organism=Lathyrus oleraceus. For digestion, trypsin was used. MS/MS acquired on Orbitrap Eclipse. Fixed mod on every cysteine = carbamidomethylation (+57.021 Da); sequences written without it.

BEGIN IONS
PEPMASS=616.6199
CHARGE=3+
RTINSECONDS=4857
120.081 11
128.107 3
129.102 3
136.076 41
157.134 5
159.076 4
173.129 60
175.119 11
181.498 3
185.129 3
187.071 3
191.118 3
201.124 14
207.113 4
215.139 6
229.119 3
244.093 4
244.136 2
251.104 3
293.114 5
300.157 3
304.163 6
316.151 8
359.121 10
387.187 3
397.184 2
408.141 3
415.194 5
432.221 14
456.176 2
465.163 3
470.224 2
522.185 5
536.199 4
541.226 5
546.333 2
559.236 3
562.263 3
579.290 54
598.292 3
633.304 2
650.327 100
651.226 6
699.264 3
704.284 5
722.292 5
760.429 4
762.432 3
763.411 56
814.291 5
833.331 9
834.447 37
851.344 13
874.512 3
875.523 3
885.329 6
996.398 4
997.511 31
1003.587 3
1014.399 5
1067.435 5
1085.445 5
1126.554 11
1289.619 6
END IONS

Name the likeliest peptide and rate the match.
SIDAGDYEYAIAFQER
ID confidence: very strong
Other contenders: -

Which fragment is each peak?
120.081 imm(F) | 136.076 imm(Y) | 157.134 int. AI-CO | 159.076 int. DA-CO | 173.129 a2 | 175.119 y1 | 185.129 int. AI | 187.071 int. DA | 201.124 b2 | 229.119 int. ID | 244.093 int. DAG | 293.114 int. YE | 300.157 int. IDA | 304.163 y2 | 316.151 b3 | 359.121 int. DAGD | 387.187 b4 | 408.141 int. DYE | 415.194 y3-NH3 | 432.221 y3 | 456.176 int. YEY | 465.163 int. GDYE | 541.226 b6-H2O | 559.236 b6 | 562.263 y4-NH3 | 579.290 y4 | 633.304 y5-NH3 | 650.327 y5 | 704.284 b7-H2O | 763.411 y6 | 833.331 b8-H2O | 834.447 y7 | 851.344 b8 | 996.398 b9-H2O | 997.511 y8 | 1014.399 b9 | 1067.435 b10-H2O | 1085.445 b10 | 1126.554 y9 | 1289.619 y10

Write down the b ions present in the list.
b2, b3, b4, b6, b8, b9 and b10.

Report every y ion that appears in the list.
y1, y2, y3, y4, y5, y6, y7, y8, y9 and y10.

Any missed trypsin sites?
No site was missed.